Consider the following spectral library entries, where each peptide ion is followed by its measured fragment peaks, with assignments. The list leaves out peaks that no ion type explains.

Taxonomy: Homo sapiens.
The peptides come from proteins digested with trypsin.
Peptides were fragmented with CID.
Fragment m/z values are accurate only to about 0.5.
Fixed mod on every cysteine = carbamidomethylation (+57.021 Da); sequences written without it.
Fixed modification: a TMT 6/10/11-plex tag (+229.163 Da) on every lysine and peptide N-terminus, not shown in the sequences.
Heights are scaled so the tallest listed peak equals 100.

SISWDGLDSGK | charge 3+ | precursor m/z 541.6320
365.75	5	y5-H2O^2
376.21	23	y1
377.22	5	y1 M+1
394.21	9	y6-H2O^2
403.27	6	y6^2
430.26	7	b2
433.24	54	y2
434.17	8	y2 M+1
438.40	13	b6^2
494.90	100	b7^2
517.29	8	b3
520.36	34	y3
521.48	8	y3 M+1
535.67	30	parent-H2O^3
552.33	6	b8^2
596.01	82	b9^2
615.47	20	b10-H2O^2
617.35	32	y4-H2O
618.45	9	y4-H2O M+1
624.30	11	b10^2
635.21	39	y4
636.18	10	y4 M+1
703.39	8	b4
818.37	13	b5
819.43	4	b5 M+1
875.34	34	b6
876.46	12	b6 M+1
988.57	7	b7
ID confidence: 99%

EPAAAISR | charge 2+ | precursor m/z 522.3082
158.08	3	y1-NH3
175.17	8	y1
245.10	7	y2-NH3
262.10	2	y2
331.23	30	a1
358.08	3	y3-NH3
359.25	65	b1
360.15	8	b1 M+1
446.12	3	y4
456.33	2	b2
513.46	48	parent-H2O^2
588.47	3	y6
598.22	12	b4
668.28	3	y7-NH3
669.33	31	b5
670.33	7	b5 M+1
685.30	100	y7
686.31	25	y7 M+1
782.42	22	b6
783.30	6	b6 M+1
869.41	13	b7
ID confidence: 99%